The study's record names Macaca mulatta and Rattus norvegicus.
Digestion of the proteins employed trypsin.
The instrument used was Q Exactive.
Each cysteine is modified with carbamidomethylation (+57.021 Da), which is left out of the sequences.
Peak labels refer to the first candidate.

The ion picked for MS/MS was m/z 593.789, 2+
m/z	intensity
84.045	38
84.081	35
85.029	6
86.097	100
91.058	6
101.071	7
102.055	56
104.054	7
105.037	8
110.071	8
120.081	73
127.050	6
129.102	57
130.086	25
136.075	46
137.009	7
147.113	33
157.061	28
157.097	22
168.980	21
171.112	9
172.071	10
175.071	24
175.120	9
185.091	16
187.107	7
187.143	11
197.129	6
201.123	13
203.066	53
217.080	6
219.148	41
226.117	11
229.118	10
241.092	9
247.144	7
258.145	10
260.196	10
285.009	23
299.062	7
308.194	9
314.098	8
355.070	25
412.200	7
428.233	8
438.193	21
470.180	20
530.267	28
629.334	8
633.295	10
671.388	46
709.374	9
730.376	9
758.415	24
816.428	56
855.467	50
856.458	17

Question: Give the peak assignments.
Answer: 147.113 [y1], 260.196 [y2], 671.388 [y5], 758.415 [y6], 855.467 [y7], 428.233 [y7^2], 203.066 [b2], 129.102 [y1-H2O], 130.086 [y1-NH3], 314.098 [b3-H2O], 175.071 [a2], 412.200 [int. PQW], 84.045 [immonium E-H2O], 84.081 [immonium K-NH3], 86.097 [immonium L/I], 101.071 [immonium Q], 102.055 [immonium E]

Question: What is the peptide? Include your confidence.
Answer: SDEPSPQWLK
Confidence: 0.99
Other candidates: n/a

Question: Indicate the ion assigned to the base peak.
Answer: The identity of the m/z 86.097 peak is immonium L/I: the immonium ion of leucine or isoleucine.

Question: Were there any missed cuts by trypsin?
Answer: No site was missed.

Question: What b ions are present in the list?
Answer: b2.